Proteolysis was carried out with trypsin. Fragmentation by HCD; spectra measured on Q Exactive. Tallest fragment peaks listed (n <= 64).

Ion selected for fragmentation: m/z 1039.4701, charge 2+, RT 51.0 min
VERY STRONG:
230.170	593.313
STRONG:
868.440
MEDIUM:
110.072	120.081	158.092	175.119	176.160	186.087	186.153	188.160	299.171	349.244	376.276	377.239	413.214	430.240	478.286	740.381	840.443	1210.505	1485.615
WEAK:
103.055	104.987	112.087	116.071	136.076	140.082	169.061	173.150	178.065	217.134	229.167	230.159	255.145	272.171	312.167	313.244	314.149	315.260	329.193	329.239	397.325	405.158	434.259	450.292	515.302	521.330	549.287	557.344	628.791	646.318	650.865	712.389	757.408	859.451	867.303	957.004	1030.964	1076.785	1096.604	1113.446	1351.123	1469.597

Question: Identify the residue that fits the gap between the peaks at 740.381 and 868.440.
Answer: The difference is 128.059, which corresponds to glutamine (Q), residue mass 128.059.

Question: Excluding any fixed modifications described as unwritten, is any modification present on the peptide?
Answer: Yep: a TMT 6/10/11-plex tag on the N-terminus, carbamidomethylation on C8 and carbamidomethylation on C9.

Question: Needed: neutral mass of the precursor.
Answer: Multiplying (m/z − 1.00728) by 2 gives a neutral mass of 2076.926 Da.

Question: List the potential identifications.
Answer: [TMT6plex]-FTDFQPFC[Carbamidomethyl]C[Carbamidomethyl]SETGPR (prob. 99%)

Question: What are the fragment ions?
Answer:
| m/z | ion |
|---|---|
| 112.087 | imm R-17 |
| 120.081 | imm F |
| 158.092 | y(1)-17 |
| 175.119 | y(1) |
| 230.170 | whole tag |
| 255.145 | y(2)-17 |
| 272.171 | y(2) |
| 312.167 | y(3)-17 |
| 329.193 | y(3) |
| 349.244 | a(1) |
| 377.239 | b(1) |
| 405.158 | PFC[Carbamidomethyl] internal |
| 413.214 | y(4)-17 |
| 430.240 | y(4) |
| 450.292 | a(2) |
| 478.286 | b(2) |
| 593.313 | b(3) |
| 646.318 | y(6) |
| 712.389 | a(4) |
| 740.381 | b(4) |
| 840.443 | a(5) |
| 868.440 | b(5) |
| 1030.964 | parent-17^2+ |
| 1113.446 | y(9) |
| 1210.505 | y(10) |
| 1485.615 | y(12) |

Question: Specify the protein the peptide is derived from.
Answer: Serine/threonine-protein phosphatase 6 regulatory subunit 2 (Ppp6r2, Q8R3Q2), residues 729 to 743.